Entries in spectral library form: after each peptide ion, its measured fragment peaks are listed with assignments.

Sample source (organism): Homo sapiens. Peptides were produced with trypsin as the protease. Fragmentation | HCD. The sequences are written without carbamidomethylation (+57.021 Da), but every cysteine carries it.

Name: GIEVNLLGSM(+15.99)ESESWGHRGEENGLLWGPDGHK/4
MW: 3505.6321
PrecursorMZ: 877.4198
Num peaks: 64
143.119 999 a2
159.093 107 immonium W
171.114 791 b2
183.113 126
200.140 205 internal NL-CO
201.125 119
211.109 93
214.119 132 internal VN
228.135 186 internal NL
300.156 726 b3
325.153 208 internal EVN-H2O
327.205 109 internal VNL
341.190 243 y3
343.163 207 internal EVN
399.227 159 b4
456.248 109 internal IEVN
468.254 96
496.241 157 b5-NH3
553.276 135 y5
609.328 172 b6-NH3
610.295 508 y6
626.355 169 b6
722.413 78 b7-NH3
796.376 397 y7
875.392 82 y23(3+)
896.413 90
902.095 109
902.411 243
904.414 149 y24(3+)
909.466 170 y8
917.415 122
923.417 730 y25(3+)
924.730 109
929.952 203 y17(2+)
930.910 96
939.772 85
940.125 131
940.440 143
955.118 189
955.437 260
961.113 658 y26(3+)
978.146 86
986.937 110
998.810 178 y27(3+)
999.139 370 y27(3+) isotope
1002.488 93
1015.826 134
1023.007 87 y18(2+)
1023.499 167
1031.151 83
1036.821 339 y28(3+)
1048.510 91
1064.499 108
1066.515 108 y19(2+)
1067.023 173 y19(2+) isotope
1069.838 182 y29(3+)
1107.198 82
1113.846 130
1174.540 139 y21(2+)
1175.057 239
1239.088 158 y22(2+)
1352.624 119 y25-CH4SO(2+)
1384.617 317 y25(2+)
1441.665 128
Certainty: near certain